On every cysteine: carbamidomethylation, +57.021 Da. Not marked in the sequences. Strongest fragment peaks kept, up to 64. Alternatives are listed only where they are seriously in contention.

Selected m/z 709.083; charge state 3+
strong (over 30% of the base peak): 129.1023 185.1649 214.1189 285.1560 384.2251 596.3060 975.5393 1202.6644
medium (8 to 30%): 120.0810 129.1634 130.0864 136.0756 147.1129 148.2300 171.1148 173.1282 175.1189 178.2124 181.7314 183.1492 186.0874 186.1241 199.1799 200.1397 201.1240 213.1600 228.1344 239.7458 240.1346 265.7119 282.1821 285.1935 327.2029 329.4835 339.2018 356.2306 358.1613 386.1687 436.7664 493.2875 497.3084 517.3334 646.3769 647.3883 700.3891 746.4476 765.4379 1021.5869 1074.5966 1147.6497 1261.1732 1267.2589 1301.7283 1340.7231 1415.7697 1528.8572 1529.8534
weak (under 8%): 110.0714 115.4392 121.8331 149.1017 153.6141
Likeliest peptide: LVGGVAVINVGAVTEVELKEK at M+1, 0.90
Theoretical neutral mass: 2123.2202 Da
Precursor neutral mass: 2124.227 Da (M+1 peak)
Assigned peaks: 147.1129: y1; 517.3334: y4; 646.3769: y5; 975.5393: y8; 1074.5966: y9; 1202.6644: y11; 1301.7283: y12; 1415.7697: y13; 1528.8572: y14; 213.1600: b2; 327.2029: b4; 497.3084: b6; 129.1023: y1-18; 130.0864: y1-17; 185.1649: a2; 214.1189: int VGG; 228.1344: int GVA; 285.1560: int GGVA; 358.1613: int EVE; 384.2251: int INVG; 647.3883: y5 13C; 1529.8534: y14 13C

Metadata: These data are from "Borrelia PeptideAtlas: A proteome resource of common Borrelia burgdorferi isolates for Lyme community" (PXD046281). The sample derives from Borreliella burgdorferi. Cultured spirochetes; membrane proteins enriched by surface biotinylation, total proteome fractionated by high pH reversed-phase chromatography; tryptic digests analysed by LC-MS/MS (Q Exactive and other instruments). The sample: run type: fraction series; strain: B31-5A4; extract: total proteome, high pH reversed-phase fractionation; fraction: fraction 3.